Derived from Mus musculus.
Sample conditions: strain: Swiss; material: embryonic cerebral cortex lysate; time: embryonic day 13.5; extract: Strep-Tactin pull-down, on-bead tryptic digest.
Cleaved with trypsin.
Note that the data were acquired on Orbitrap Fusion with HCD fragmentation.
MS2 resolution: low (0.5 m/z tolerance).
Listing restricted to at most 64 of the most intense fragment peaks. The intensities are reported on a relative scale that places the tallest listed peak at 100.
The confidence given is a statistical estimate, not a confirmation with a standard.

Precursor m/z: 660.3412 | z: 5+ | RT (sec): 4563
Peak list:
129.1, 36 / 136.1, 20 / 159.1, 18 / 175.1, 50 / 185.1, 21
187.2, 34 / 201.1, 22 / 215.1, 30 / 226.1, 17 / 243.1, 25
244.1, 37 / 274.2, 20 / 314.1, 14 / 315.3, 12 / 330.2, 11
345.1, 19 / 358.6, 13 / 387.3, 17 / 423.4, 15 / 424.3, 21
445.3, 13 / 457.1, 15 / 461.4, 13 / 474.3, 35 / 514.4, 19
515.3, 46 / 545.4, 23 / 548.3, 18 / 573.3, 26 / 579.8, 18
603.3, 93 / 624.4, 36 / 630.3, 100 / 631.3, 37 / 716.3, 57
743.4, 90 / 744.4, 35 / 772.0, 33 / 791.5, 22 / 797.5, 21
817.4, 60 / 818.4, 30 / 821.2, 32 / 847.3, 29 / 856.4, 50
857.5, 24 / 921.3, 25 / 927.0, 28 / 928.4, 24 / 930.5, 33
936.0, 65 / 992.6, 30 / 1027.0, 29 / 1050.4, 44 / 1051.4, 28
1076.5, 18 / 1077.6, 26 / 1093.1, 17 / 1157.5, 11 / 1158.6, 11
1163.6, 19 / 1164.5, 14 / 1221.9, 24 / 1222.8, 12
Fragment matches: 175.1 = y1, 274.2 = y2, 345.1 = b3, 387.3 = y3, 424.3 = b4-H2O, 515.3 = y4, 624.4 = b16+++, 630.3 = y5, 631.3 = y5 M+1, 743.4 = y6, 744.4 = y6 M+1, 821.2 = b14++, 856.4 = y7, 857.5 = y7 M+1, 927.0 = b16-H2O++, 936.0 = b16++, 992.6 = b17++, 1027.0 = b18-H2O++, 1050.4 = y18++, 1093.1 = b19++, 1157.5 = b20++, 1221.9 = b21++
Candidate: TDKPRLEDKDDLDVTELSNEQLLDQLVR
Confidence: secure, 99%
Modifications: none; Elemental formula: C139H233N39O53; Error: -1.2 ppm; Intensity explained: 44%; Bonds covered: 14 of 27; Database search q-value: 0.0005; Protein: Thymopoietin (Tmpo, Q3U955); Location: 98-125